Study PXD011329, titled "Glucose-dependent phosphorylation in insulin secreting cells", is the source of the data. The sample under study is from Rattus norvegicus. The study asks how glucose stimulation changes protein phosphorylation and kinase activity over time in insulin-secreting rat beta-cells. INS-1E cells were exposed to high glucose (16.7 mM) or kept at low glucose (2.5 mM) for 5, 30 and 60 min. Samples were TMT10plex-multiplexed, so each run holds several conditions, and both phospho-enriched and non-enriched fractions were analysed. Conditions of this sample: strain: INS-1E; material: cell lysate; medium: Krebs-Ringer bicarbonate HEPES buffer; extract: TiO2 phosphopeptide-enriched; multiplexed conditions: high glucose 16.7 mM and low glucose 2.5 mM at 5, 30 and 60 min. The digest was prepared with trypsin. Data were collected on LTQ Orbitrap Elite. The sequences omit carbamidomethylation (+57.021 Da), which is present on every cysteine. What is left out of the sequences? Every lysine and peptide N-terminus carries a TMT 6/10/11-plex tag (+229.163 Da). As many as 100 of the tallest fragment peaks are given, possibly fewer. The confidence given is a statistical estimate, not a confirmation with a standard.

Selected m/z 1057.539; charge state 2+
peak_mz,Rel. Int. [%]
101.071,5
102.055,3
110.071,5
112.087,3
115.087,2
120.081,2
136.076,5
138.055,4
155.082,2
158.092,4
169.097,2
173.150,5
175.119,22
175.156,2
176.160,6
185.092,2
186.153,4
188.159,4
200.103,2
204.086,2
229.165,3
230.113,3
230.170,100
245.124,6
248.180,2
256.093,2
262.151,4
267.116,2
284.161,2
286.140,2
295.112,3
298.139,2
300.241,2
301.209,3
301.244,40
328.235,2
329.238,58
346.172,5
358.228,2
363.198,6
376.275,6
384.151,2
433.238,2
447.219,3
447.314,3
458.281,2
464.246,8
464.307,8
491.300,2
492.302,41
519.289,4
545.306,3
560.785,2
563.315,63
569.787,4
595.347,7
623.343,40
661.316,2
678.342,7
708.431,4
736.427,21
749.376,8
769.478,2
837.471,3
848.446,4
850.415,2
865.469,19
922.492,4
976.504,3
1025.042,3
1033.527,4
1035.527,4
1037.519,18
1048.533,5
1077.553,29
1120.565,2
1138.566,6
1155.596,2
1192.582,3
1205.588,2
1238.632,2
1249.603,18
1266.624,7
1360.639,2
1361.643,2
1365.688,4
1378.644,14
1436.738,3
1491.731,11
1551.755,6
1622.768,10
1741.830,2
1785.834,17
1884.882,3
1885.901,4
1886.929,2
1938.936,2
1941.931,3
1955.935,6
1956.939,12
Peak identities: 175.119 y1 | 262.151 y2 | 363.198 y3 | 464.246 y4 | 563.315 y5 | 678.342 y6 | 749.376 y7 | 848.446 y8 | 976.504 y9 | 1077.553 y10 | 1192.582 y11 | 1249.603 y12 | 1378.644 y13 | 1491.731 y14 | 1622.768 y15 | 1785.834 y16 | 329.238 b1 | 492.302 b2 | 623.343 b3 | 736.427 b4 | 865.469 b5 | 922.492 b6 | 1037.519 b7 | 1138.566 b8 | 1266.624 b9 | 1365.688 b10 | 1436.738 b11 | 1551.755 b12 | 158.092 y1-NH3 | 245.124 y2-NH3 | 346.172 y3-NH3 | 447.219 y4-NH3 | 545.306 y5-H2O | 661.316 y6-NH3 | 1360.639 y13-H2O | 301.244 a1 | 464.307 a2 | 595.347 a3 | 708.431 a4 | 837.471 a5 | 1238.632 a9 | 1048.533 p-H2O²⁺ | 230.113 int. TQ | 267.116 int. YM-CO | 286.140 int. VAD | 295.112 int. YM | 101.071 imm(Q) | 102.055 imm(E) | 112.087 imm(R-NH3) | 136.076 imm(Y) | 230.170 tag ion | 1361.643 y13-H2O iso1
Proposed peptides: {"VYMLEGDTQVADVTTSR": 0.99}
Modifications: only the fixed ones
Calculated mass: 2113.0564 Da
Matched intensity: 82%
Backbone bonds with an ion: 16 of 16
Protein's organism: Rattus norvegicus